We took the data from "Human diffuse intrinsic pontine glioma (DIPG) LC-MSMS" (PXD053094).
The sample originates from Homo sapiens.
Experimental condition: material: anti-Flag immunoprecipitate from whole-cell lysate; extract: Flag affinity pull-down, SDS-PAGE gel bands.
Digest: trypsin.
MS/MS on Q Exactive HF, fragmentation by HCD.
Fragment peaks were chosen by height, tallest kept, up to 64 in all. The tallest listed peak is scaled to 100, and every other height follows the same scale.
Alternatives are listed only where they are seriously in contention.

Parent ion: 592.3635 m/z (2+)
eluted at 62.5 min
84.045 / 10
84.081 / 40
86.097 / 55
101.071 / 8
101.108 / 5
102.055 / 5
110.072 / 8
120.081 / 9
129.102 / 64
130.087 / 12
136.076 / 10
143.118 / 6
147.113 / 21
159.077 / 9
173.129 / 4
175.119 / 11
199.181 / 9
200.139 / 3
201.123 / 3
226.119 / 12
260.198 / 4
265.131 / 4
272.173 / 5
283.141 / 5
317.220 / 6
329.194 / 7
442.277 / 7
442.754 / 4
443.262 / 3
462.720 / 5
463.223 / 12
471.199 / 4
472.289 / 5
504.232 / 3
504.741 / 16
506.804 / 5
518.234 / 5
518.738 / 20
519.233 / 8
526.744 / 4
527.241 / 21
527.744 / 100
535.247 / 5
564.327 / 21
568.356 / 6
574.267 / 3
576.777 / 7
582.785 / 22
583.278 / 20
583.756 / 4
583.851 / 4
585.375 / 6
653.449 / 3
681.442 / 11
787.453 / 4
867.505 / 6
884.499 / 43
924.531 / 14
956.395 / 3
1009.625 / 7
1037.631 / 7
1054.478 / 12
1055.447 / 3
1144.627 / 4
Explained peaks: 84.045 -> Imm-Q-NH3; 84.081 -> Imm-K-NH3; 86.097 -> Imm-L/I; 101.071 -> Imm-Q; 101.108 -> Imm-K; 129.102 -> y1-H2O+; 130.087 -> y1-NH3+; 147.113 -> y1+; 260.198 -> y2+; 317.220 -> y3+; 568.356 -> b5+; 583.851 -> precursor-NH3++; 653.449 -> a6+; 681.442 -> b6+; 867.505 -> b7+; 924.531 -> b8+
Best match: RVLQALE[Carbamidomethyl]GLK
Probability: 75%
Could also be: none found
Neutral mass: 1182.712 Da